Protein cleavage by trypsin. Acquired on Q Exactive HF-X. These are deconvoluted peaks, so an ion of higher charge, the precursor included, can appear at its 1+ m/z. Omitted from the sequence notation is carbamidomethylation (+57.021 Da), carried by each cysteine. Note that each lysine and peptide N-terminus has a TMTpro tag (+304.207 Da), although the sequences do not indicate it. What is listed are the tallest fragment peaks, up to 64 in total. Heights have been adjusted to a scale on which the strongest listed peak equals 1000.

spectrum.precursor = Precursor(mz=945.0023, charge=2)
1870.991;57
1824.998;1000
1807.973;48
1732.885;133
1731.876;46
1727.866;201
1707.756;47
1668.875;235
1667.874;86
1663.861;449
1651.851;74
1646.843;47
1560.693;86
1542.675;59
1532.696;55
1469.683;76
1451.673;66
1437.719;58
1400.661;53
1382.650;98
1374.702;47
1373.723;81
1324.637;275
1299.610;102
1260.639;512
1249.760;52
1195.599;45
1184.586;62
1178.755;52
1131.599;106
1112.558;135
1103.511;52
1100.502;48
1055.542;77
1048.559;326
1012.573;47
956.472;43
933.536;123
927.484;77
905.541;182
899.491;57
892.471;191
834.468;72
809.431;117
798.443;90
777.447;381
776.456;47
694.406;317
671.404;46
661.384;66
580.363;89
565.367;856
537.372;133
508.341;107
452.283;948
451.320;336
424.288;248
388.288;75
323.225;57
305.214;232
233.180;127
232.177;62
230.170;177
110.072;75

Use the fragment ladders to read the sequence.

Precursor neutral mass is 1887.990 Da (m/z 945.0023, charge state 2+).

The y ladder begins at 19.018 (water plus a proton) and is read from the C-terminus:
y1 451.320: +432.302 = K(+304.21)
y2 580.363: +129.043 = E
y3 694.406: +114.043 = N
y4 809.431: +115.025 = D
y5 956.472: +147.041 = M(+15.99)
y6 1055.542: +99.070 = V
y7 1112.558: +57.016 = G
y9 1324.637: +212.079 = a gap, perhaps D + P
y10 1437.719: +113.082 = L/I
MH+ minus the last y ion: 451.28 = F with the terminal +304.21

The b ions, taken from the N-terminus, build up from a proton (1.007):
b1 452.283: +451.276 = F with the terminal +304.21
b2 565.367: +113.084 = L/I
b4 777.447: +212.080 = a gap, perhaps D + P
b5 834.468: +57.021 = G
b6 933.536: +99.068 = V
b8 1195.599: +262.063 = a gap, perhaps D + M(+15.99), or M + M
MH+ less water exceeds the last b ion by 675.39, corresponding to unidentified residues

Reading, N- to C-terminus: FL[212.080 Da]GVM(ox)DNEK (unresolved stretches are given as masses). L stands for leucine or isoleucine, which have the same mass.

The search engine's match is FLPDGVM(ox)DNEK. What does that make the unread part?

PD weighs 212.080, for the gap of 212.080.
The peptide's calculated mass is 1887.990 Da.

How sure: near certain, 99%
Assigned peaks: 451.320 is y(1); 580.363 is y(2); 694.406 is y(3); 809.431 is y(4); 956.472 is y(5); 1055.542 is y(6); 1112.558 is y(7); 1324.637 is y(9); 1437.719 is y(10); 452.283 is b(1); 565.367 is b(2); 777.447 is b(4); 834.468 is b(5); 933.536 is b(6); 1195.599 is b(8); 892.471 is y(5)-CH4SO; 1048.559 is y(7)-CH4SO; 1260.639 is y(9)-CH4SO; 1373.723 is y(10)-CH4SO; 1131.599 is b(8)-CH4SO; 424.288 is a(1); 537.372 is a(2); 905.541 is a(6); 305.214 is whole tag